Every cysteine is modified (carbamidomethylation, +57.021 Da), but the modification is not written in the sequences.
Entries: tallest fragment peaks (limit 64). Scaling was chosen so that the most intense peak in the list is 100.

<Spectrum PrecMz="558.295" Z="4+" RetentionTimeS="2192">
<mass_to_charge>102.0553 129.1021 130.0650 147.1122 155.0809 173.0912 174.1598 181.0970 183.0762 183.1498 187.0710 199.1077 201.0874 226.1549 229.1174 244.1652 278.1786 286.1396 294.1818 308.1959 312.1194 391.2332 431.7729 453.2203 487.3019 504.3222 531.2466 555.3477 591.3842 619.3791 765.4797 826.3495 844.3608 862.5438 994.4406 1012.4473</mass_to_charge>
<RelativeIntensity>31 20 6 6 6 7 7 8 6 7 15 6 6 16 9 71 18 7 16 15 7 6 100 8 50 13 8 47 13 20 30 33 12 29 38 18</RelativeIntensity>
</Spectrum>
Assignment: EAEMVHFPAVEGAPPLPTIPK (90%)
Modified residues: none | Calculated monoisotopic mass: 2229.1504 Da | Bonds covered: 8 of 20 | From protein: Alveolin domain containing intermediate filament IMC1 (BN1205_024030, A0A0F7V263) | Protein positions: 295-315 | Protein's organism: Toxoplasma gondii | Order not fixed by the main ion series: E1-A2, E3-F7, P8-A9, V10-A13, P15-L16, P17-I19
Peak identities:
a1 102.0553
y1-H2O 129.1021
y1 147.1122
a2 173.0912
internal PT-H2O 181.0970
b2-H2O 183.0762
internal EG 187.0710
internal PT 199.1077
b2 201.0874
y2-H2O 226.1549
internal VE 229.1174
y2 244.1652
y5²⁺ 278.1786
internal VEG 286.1396
internal PPL 308.1959
b3-H2O 312.1194
y8²⁺ 431.7729
internal HFPA 453.2203
y5 555.3477
internal PPLPTI 619.3791
y7 765.4797
b7-H2O 826.3495
b7 844.3608
y8 862.5438
b9-H2O 994.4406
b9 1012.4473

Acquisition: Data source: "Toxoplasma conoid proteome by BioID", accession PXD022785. Source species: Toxoplasma gondii RH. Experimental condition: strain: RH Δku80 TATi; material: tachyzoites; treatment: biotin; dose: 150 µM; time: 24 h; medium: ED1 medium in human foreskin fibroblasts; extract: streptavidin pulldown. Digestion of the proteins employed trypsin. Source instrument: Q Exactive.